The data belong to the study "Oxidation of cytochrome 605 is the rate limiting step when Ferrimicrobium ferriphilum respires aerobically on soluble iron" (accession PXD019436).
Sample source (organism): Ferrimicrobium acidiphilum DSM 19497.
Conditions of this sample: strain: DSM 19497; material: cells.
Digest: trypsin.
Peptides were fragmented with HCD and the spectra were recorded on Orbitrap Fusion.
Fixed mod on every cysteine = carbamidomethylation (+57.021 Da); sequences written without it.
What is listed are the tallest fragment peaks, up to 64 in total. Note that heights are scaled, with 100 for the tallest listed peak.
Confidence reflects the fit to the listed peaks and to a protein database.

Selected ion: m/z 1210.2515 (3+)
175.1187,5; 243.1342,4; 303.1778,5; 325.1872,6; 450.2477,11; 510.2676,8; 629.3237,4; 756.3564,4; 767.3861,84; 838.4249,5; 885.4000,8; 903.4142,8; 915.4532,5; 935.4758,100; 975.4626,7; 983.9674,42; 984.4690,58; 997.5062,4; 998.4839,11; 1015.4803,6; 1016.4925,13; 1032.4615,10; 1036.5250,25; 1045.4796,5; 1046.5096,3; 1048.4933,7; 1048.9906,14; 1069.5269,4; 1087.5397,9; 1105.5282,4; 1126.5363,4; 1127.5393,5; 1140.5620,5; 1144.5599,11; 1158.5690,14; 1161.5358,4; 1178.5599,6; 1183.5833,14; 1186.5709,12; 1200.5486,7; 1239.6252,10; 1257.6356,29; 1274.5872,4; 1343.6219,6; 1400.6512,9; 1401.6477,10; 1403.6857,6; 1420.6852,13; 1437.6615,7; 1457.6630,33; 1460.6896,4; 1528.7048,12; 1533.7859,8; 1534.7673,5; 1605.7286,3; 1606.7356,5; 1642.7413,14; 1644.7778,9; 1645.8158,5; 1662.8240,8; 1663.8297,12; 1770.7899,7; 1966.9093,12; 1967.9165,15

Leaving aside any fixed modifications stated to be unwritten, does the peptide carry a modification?
No, none.

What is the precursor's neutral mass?
Using (m/z − 1.00728) × 3, the mass is 3627.733 Da.

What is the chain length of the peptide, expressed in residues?
It has 33 residues.

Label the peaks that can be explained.
y(1): 175.1187
b(2): 243.1342
y(2): 303.1778
internal PVQ: 325.1872
y(3): 450.2477
internal PVQNA: 510.2676
y(6): 767.3861
y(7): 838.4249
b(8)-H2O: 885.4000
b(8): 903.4142
y(8): 935.4758
y(18)-NH3^2: 975.4626
y(18)^2: 983.9674
y(18)^2 isotope: 984.4690
b(9)-H2O: 998.4839
b(9): 1016.4925
y(9): 1036.5250
y(19)^2: 1048.4933
y(19)^2 isotope: 1048.9906
b(10)-H2O: 1069.5269
b(10): 1087.5397
b(11)-H2O: 1140.5620
b(11): 1158.5690
y(10): 1183.5833
y(21)^2: 1186.5709
b(12)-H2O: 1239.6252
b(12): 1257.6356
y(11): 1343.6219
y(12): 1400.6512
y(12) isotope: 1401.6477
b(13): 1420.6852
y(13): 1457.6630
y(14): 1528.7048
b(14): 1533.7859
y(15): 1642.7413
b(15): 1662.8240
b(15) isotope: 1663.8297
y(16): 1770.7899
y(18): 1966.9093
y(18) isotope: 1967.9165

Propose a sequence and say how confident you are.
IEFEGPETIAAVYLEPVQNAGGCFTPAPGYFQR (99%)

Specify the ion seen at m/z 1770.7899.
mz=1770.7899; ion=y(16); description=the last 16 residues (QNAGGCFTPAPGYFQR), charge 1+

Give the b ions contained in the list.
b2, b8, b9, b10, b11, b12, b13, b14 and b15.